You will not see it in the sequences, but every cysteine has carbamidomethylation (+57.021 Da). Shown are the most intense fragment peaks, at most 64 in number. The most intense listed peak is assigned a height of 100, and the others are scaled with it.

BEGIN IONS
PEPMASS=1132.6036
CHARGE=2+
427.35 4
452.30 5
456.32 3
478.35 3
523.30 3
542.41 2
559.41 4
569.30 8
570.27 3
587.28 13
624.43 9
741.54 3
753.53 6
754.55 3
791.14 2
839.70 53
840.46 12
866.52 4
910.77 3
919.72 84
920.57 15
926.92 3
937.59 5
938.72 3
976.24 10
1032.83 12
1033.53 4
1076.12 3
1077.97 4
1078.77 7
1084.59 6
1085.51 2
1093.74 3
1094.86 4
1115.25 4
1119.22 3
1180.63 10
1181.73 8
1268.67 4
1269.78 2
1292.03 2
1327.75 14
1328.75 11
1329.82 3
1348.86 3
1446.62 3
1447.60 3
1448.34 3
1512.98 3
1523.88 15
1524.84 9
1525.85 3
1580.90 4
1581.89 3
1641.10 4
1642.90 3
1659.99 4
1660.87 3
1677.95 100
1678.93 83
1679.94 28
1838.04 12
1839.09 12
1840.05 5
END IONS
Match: VTLLCPGPVFSNLLETAFTGK [0.99]
Monoisotopic mass: 2263.1922 Da | Share of listed intensity explained: 80% | Backbone bonds with an ion: 14 of 20 | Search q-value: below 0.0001 | Measured neutral mass: 2263.193 Da | Stretches of unproven order: V1-T2, P8-V9, N12-L13, F18-K21
Peaks accounted for: 427.35 [b4] | 452.30 [y4] | 523.30 [y5] | 559.41 [a5] | 569.30 [b5-H2O] | 570.27 [b5-H2O 13C] | 587.28 [b5] | 624.43 [y6] | 741.54 [b7] | 753.53 [y7] | 754.55 [y7 13C] | 791.14 [y15++] | 839.70 [y16++] | 866.52 [y8] | 919.72 [y17++] | 937.59 [b9] | 938.72 [b9 13C] | 976.24 [y18++] | 1032.83 [y19++] | 1084.59 [b10] | 1085.51 [b10 13C] | 1093.74 [y10] | 1180.63 [y11] | 1181.73 [y11 13C] | 1268.67 [b12-NH3] | 1269.78 [b12-NH3 13C] | 1327.75 [y12] | 1328.75 [y12 13C] | 1523.88 [y14] | 1524.84 [y14 13C] | 1580.90 [y15] | 1581.89 [y15 13C] | 1659.99 [y16-H2O] | 1677.95 [y16] | 1678.93 [y16 13C] | 1838.04 [y17] | 1839.09 [y17 13C]

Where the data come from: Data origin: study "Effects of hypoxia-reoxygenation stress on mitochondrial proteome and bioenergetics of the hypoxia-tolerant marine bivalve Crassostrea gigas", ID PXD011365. The sample was obtained from Magallana gigas. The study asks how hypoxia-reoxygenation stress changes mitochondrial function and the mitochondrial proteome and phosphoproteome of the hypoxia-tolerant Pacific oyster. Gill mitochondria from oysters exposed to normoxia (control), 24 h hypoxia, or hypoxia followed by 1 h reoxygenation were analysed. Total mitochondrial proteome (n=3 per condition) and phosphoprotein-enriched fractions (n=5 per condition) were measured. Sample details: material: gill mitochondria; extract: phosphoprotein-enriched mitochondrial proteins. Protease used: trypsin. Fragment masses are of low resolution, good to about 0.5 m/z.